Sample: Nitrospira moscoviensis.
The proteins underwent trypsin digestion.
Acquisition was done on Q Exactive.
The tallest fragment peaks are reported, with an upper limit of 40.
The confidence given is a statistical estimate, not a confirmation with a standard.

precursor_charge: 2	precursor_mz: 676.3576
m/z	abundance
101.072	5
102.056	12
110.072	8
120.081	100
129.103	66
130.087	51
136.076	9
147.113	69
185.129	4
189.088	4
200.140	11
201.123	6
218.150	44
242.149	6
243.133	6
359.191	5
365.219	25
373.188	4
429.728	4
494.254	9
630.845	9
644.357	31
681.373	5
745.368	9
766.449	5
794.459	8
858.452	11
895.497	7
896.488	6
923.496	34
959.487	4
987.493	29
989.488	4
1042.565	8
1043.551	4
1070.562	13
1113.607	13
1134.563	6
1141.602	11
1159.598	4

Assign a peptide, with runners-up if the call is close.
M[Oxidation]NVREVLEFAK (99%)

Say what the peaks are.
  102.056 imm E
  120.081 imm F
  129.103 y1-18
  130.087 y1-17
  147.113 y1
  200.140 y2-18
  201.123 y2-17
  218.150 y2
  243.133 int(LE)
  365.219 y3
  373.188 b6^2
  429.728 b7^2
  644.357 precursor-64^2
  681.373 b6-64
  745.368 b6
  794.459 b7-64
  858.452 b7
  923.496 b8-64
  987.493 b8
  1070.562 b9-64
  1134.563 b9
  1141.602 b10-64

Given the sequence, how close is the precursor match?
Calculated m/z: 676.3556; error: +3.0 ppm.

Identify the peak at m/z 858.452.
The ion observed at m/z 858.452 is b7. It represents the first 7 residues (MNVREVL), charge 1+.

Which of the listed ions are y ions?
y1, y2 and y3.

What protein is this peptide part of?
Glutamine synthetase (glnA, A0A0K2G9R8), residues 1 to 11.